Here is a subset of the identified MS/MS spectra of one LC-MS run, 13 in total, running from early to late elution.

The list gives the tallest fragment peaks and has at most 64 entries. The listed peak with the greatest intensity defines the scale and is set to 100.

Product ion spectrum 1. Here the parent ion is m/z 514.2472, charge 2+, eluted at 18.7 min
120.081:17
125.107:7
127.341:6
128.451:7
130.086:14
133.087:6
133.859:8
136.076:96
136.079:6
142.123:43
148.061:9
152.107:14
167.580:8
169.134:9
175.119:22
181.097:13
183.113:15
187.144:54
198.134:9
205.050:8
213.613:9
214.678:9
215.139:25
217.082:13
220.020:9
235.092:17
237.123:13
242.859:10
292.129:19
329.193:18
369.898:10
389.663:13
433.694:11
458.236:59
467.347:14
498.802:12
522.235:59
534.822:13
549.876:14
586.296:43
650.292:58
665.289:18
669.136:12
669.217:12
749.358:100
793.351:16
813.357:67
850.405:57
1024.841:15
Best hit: LTYQEAM[Oxidation]R 95%
Intensity explained: 59%
Marked peaks: 175.119 -> y1 | 522.235 -> y4 | 650.292 -> y5 | 813.357 -> y6 | 215.139 -> b2 | 329.193 -> y3-CH4SO | 458.236 -> y4-CH4SO | 586.296 -> y5-CH4SO | 749.358 -> y6-CH4SO | 850.405 -> y7-CH4SO | 187.144 -> a2 | 136.076 -> imm Y

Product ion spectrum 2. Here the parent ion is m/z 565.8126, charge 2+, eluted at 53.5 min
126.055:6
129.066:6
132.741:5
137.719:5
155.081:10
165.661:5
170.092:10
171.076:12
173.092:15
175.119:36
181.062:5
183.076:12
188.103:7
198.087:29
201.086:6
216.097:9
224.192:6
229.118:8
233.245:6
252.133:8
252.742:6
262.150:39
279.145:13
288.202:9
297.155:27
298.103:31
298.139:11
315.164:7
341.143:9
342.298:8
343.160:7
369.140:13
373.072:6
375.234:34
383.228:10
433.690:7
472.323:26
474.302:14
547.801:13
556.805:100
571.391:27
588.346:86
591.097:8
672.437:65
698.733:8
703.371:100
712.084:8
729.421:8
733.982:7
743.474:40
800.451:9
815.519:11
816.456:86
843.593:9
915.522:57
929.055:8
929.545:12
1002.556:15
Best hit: QSVLDNVISR 99%
Intensity explained: 58%
Marked peaks: 175.119 -> y1 | 262.150 -> y2 | 375.234 -> y3 | 474.302 -> y4 | 588.346 -> y5 | 703.371 -> y6 | 816.456 -> y7 | 915.522 -> y8 | 1002.556 -> y9 | 216.097 -> b2 | 315.164 -> b3 | 198.087 -> b2-H2O | 297.155 -> b3-H2O | 298.139 -> b3-NH3 | 188.103 -> a2 | 556.805 -> precursor-H2O²⁺ | 229.118 -> int. LD | 343.160 -> int. LDN

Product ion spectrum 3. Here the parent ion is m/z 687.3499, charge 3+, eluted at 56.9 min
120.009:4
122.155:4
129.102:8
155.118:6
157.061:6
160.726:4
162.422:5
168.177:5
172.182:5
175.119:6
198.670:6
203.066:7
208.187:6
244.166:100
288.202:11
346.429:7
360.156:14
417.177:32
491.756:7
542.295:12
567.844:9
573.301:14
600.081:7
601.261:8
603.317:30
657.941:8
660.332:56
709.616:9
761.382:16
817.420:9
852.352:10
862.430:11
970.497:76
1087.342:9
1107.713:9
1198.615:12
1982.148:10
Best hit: SDLTRPAGTALDTTGPFDPK 90%
Intensity explained: 69%
Marked peaks: 244.166 -> y2 | 603.317 -> y5 | 660.332 -> y6 | 761.382 -> y7 | 862.430 -> y8 | 203.066 -> b2 | 573.301 -> b5 | 970.497 -> b10 | 542.295 -> b11²⁺ | 1198.615 -> b12 | 129.102 -> y1-H2O | 360.156 -> int. PFD | 417.177 -> int. GPFD

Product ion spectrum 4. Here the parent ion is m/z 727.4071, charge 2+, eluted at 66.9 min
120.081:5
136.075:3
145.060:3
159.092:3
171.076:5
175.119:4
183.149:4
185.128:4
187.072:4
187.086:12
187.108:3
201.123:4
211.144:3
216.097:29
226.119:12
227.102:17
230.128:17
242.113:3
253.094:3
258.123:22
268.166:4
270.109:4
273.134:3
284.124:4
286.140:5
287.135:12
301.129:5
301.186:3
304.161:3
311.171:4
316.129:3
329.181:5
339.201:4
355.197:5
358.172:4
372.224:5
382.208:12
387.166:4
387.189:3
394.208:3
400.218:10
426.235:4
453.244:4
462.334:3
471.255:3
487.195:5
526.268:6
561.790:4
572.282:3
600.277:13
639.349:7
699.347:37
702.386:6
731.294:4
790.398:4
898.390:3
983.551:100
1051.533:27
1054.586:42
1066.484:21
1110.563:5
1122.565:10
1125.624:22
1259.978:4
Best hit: SGALAAPIQIVEER 99%
Intensity explained: 46%
Marked peaks: 175.119 -> y1 | 304.161 -> y2 | 983.551 -> y8 | 1054.586 -> y9 | 1125.624 -> y10 | 145.060 -> b2 | 216.097 -> b3 | 329.181 -> b4 | 400.218 -> b5 | 471.255 -> b6 | 287.135 -> y2-NH3 | 311.171 -> b4-H2O | 382.208 -> b5-H2O | 453.244 -> b6-H2O | 301.186 -> a4 | 372.224 -> a5 | 183.149 -> int. PI-CO | 185.128 -> int. AL | 211.144 -> int. PI | 339.201 -> int. PIQ
Looks chimeric with: AWELTDASAIAPHDGVGSNLR, charge 3, m/z 727.37; its peaks: 258.123 -> b2 | 387.166 -> b3 | 702.386 -> y7 | 1051.533 -> y10 | 1122.565 -> y11

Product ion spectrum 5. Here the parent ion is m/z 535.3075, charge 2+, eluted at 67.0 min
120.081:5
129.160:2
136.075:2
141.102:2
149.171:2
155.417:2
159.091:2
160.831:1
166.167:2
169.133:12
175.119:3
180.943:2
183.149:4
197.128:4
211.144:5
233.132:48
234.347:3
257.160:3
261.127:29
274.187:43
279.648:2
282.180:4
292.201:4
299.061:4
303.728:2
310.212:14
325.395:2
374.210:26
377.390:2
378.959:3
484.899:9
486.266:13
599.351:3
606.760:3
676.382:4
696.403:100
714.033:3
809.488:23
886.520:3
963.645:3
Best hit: M[Oxidation]ILPLPDVR 99%
Intensity explained: 79%
Marked peaks: 175.119 -> y1 | 274.187 -> y2 | 486.266 -> y4 | 599.351 -> y5 | 696.403 -> y6 | 809.488 -> y7 | 261.127 -> b2 | 374.210 -> b3 | 257.160 -> y2-NH3 | 197.128 -> b2-CH4SO | 310.212 -> b3-CH4SO | 233.132 -> a2 | 183.149 -> int. LP-CO | 211.144 -> int. LP

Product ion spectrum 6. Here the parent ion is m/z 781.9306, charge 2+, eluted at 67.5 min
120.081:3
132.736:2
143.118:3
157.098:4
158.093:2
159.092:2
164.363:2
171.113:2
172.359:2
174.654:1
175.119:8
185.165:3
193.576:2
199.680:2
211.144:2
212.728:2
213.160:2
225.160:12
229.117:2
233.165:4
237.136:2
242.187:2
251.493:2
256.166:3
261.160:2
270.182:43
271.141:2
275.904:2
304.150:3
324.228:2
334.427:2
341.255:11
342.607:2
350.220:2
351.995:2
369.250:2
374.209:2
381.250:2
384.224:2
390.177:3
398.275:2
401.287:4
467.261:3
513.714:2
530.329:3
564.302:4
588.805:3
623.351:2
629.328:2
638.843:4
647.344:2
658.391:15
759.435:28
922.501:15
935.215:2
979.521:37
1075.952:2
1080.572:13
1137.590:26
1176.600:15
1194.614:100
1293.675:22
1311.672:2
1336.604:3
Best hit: VGIVGGTGYTGAELLR 99%
Intensity explained: 79%
Marked peaks: 175.119 -> y1 | 401.287 -> y3 | 530.329 -> y4 | 658.391 -> y6 | 759.435 -> y7 | 922.501 -> y8 | 979.521 -> y9 | 1080.572 -> y10 | 1137.590 -> y11 | 1194.614 -> y12 | 1293.675 -> y13 | 647.344 -> y13²⁺ | 157.098 -> b2 | 270.182 -> b3 | 369.250 -> b4 | 158.093 -> y1-NH3 | 1176.600 -> y12-H2O | 588.805 -> y12-H2O²⁺ | 623.351 -> b8-H2O | 242.187 -> a3 | 341.255 -> a4 | 143.118 -> int. GI-CO | 171.113 -> int. GI | 185.165 -> int. IV-CO | 213.160 -> int. IV

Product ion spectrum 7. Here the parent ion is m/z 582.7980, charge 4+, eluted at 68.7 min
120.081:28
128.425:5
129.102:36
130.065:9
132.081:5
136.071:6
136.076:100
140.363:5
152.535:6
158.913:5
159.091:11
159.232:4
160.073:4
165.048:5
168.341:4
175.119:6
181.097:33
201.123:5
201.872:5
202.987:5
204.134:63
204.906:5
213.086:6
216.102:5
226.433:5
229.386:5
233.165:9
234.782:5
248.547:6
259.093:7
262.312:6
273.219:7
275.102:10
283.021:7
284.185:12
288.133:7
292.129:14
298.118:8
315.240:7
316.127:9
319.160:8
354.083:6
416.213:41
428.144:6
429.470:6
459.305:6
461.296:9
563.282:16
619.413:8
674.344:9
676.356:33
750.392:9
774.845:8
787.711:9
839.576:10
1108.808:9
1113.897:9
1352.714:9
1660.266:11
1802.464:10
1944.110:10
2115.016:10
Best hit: YQWEEIKPQVDHVIFPDGK 90%
Intensity explained: 49%
Marked peaks: 204.134 -> y2 | 319.160 -> y3 | 416.213 -> y4 | 563.282 -> y5 | 292.129 -> b2 | 129.102 -> y1-H2O | 275.102 -> b2-NH3 | 213.086 -> int. PD | 259.093 -> int. EE | 288.133 -> int. WE-CO | 298.118 -> int. WE-H2O | 316.127 -> int. WE | 120.081 -> imm F | 136.076 -> imm Y | 159.091 -> imm W

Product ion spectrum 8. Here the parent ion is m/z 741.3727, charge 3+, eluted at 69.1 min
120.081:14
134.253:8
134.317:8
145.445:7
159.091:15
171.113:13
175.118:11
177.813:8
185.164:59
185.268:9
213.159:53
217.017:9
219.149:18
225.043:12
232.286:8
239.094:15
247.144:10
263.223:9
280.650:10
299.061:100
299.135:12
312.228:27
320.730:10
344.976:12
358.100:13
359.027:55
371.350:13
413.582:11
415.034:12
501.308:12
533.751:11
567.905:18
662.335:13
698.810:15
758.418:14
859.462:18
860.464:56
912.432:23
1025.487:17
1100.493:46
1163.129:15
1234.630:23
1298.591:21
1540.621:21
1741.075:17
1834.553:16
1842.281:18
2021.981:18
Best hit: LVVINSPSNPTGMSYSADELK 90%
Intensity explained: 27%
Marked peaks: 662.335 -> y6 | 912.432 -> y8 | 1100.493 -> y10 | 1298.591 -> y12 | 213.159 -> b2 | 312.228 -> b3 | 185.164 -> a2 | 299.135 -> int. NSP

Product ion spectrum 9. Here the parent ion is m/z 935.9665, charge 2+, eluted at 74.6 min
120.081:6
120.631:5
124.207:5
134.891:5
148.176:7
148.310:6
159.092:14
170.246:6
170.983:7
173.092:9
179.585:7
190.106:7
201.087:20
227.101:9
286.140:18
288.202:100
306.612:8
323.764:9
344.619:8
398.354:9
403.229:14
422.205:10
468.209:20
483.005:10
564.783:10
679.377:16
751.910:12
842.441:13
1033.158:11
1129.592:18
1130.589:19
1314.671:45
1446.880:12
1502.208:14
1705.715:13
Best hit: EALGDAGQSTVYYIDIR 90%
Intensity explained: 58%
Marked peaks: 288.202 -> y2 | 403.229 -> y3 | 679.377 -> y5 | 842.441 -> y6 | 1129.592 -> y9 | 1314.671 -> y11 | 201.087 -> b2 | 468.209 -> b5-H2O | 173.092 -> a2 | 286.140 -> int. LGD | 1130.589 -> y9 iso1

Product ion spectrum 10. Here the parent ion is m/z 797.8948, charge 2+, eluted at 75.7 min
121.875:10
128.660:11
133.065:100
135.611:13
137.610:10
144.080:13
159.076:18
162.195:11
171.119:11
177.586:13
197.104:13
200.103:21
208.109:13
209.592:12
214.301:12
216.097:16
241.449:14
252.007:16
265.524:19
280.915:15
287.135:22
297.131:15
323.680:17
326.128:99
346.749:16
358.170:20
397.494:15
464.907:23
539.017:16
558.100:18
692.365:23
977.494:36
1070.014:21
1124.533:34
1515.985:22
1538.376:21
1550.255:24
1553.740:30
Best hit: SAGAAIM[Oxidation]AVDLVMSDK 90%
Intensity explained: 23%
Marked peaks: 692.365 -> y6 | 977.494 -> y9 | 1124.533 -> y10 | 159.076 -> b2 | 216.097 -> b3 | 287.135 -> b4 | 358.170 -> b5 | 200.103 -> int. AGA

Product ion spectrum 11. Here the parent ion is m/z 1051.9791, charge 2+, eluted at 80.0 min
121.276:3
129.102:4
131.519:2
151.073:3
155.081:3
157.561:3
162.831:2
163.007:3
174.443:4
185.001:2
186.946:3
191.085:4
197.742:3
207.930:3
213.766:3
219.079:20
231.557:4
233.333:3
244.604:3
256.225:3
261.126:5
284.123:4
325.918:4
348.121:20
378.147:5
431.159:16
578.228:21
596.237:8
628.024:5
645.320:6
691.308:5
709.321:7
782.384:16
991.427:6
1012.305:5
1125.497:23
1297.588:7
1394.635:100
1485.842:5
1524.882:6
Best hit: M[Oxidation]AETFLPTAGGGGDGWSAFSK 90%
Intensity explained: 75%
Marked peaks: 782.384 -> y7 | 1125.497 -> y12 | 1297.588 -> y14 | 1394.635 -> y15 | 219.079 -> b2 | 348.121 -> b3 | 596.237 -> b5 | 709.321 -> b6 | 129.102 -> y1-H2O | 155.081 -> b2-CH4SO | 284.123 -> b3-CH4SO | 431.159 -> b4-H2O | 578.228 -> b5-H2O | 645.320 -> b6-CH4SO | 691.308 -> b6-H2O | 191.085 -> a2

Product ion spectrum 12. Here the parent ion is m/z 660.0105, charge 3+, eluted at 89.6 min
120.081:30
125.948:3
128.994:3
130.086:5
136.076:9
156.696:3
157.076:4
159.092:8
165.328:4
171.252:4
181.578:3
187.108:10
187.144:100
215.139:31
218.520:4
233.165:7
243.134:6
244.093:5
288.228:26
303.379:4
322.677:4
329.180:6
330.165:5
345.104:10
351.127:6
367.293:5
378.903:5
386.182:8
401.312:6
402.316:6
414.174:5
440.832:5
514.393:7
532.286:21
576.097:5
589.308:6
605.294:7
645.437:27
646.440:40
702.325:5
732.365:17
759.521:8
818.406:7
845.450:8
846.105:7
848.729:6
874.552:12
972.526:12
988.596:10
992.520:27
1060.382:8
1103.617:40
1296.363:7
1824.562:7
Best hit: ELYQAVNPAFIEAWQAK 90%
Intensity explained: 30%
Marked peaks: 532.286 -> y4 | 732.365 -> y6 | 845.450 -> y7 | 992.520 -> y8 | 243.134 -> b2 | 605.294 -> b5 | 818.406 -> b7 | 130.086 -> y1-NH3 | 329.180 -> y3-NH3 | 215.139 -> a2 | 386.182 -> int. AWQ | 120.081 -> imm F | 136.076 -> imm Y | 159.092 -> imm W

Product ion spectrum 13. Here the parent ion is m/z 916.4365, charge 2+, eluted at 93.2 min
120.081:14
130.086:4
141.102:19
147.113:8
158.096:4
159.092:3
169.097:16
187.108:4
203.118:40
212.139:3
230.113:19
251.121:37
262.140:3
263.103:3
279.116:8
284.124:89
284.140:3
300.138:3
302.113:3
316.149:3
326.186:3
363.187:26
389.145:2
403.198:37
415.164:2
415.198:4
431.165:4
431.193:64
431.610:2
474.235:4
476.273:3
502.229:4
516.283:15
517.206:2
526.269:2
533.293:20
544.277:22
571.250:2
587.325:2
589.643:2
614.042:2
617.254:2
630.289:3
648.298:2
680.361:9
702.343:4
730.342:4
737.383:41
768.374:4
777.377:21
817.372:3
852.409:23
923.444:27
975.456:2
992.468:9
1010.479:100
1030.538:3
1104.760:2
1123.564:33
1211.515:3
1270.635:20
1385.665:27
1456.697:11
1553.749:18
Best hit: FMPADFISADGFGITDK 99%
Intensity explained: 77%
Marked peaks: 147.113 -> y1 | 262.140 -> y2 | 363.187 -> y3 | 476.273 -> y4 | 533.293 -> y5 | 680.361 -> y6 | 737.383 -> y7 | 852.409 -> y8 | 923.444 -> y9 | 1010.479 -> y10 | 1123.564 -> y11 | 1270.635 -> y12 | 1385.665 -> y13 | 1456.697 -> y14 | 1553.749 -> y15 | 777.377 -> y15²⁺ | 279.116 -> b2 | 130.086 -> y1-NH3 | 992.468 -> y10-H2O | 768.374 -> y15-H2O²⁺ | 251.121 -> a2 | 141.102 -> int. PA-CO | 169.097 -> int. PA | 263.103 -> int. DF | 284.124 -> int. PAD | 300.138 -> int. MPA | 415.164 -> int. MPAD | 431.193 -> int. PADF | 544.277 -> int. PADFI | 120.081 -> imm F

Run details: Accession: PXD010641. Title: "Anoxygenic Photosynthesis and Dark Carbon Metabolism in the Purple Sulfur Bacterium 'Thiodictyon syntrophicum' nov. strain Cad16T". Sampled organism(s): Candidatus Thiodictyon syntrophicum str. Cad16. Purple sulfur bacterium str. Cad16T cultures were incubated in dialysis bags in the Lake Cadagno chemocline for three months. Samples were taken during day (light) and night (dark) to compare the proteome by label-free quantitative proteomics. Proteins were digested with trypsin. Acquired on Q Exactive with HCD.